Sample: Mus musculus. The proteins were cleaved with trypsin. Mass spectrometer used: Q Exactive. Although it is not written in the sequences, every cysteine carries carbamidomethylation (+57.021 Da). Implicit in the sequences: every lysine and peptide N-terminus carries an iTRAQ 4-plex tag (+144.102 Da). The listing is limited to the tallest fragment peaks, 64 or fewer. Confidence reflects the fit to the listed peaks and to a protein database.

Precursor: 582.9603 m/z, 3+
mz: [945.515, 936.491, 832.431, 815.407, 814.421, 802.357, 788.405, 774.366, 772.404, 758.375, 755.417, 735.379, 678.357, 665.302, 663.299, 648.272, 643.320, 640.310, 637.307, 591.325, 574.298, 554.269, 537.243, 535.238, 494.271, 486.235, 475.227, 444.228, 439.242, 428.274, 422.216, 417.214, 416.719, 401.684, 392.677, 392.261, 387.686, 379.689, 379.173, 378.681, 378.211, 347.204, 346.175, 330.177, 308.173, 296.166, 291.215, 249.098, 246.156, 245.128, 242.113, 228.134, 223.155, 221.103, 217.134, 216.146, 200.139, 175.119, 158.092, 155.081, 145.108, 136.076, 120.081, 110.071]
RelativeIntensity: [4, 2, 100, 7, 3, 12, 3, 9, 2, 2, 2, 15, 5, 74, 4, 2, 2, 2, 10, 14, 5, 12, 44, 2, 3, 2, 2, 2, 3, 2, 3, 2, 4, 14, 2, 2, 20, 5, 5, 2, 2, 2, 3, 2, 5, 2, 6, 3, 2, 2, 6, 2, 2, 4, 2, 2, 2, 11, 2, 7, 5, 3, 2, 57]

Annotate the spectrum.
832.431	y8
665.302	b4
110.071	imm H
537.243	b3
735.379	y7
591.325	y5
401.684	b5²⁺
802.357	b5
175.119	y1
637.307	a4
774.366	a5
815.407	y8-NH3
155.081	internal PG
242.113	internal PGS
678.357	y6
308.173	b1
145.108	whole tag
574.298	y5-NH3
945.515	y9
416.719	y8²⁺
422.216	b2
814.421	y8-H2O
136.076	imm Y
346.175	internal PFT
494.271	y4
330.177	y3-NH3
486.235	internal PGSPF
245.128	internal PF
347.204	y3
158.092	y1-NH3
217.134	internal PF-CO
246.156	y2
648.272	b4-NH3
296.166	y5²⁺
120.081	imm F
392.677	b5-H2O²⁺
417.214	internal PFTA

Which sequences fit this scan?
YNDQHIPGSPFTAR (very high)

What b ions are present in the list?
b1, b2, b3, b4 and b5.

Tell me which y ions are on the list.
y1, y2, y3, y4, y5, y6, y7, y8 and y9.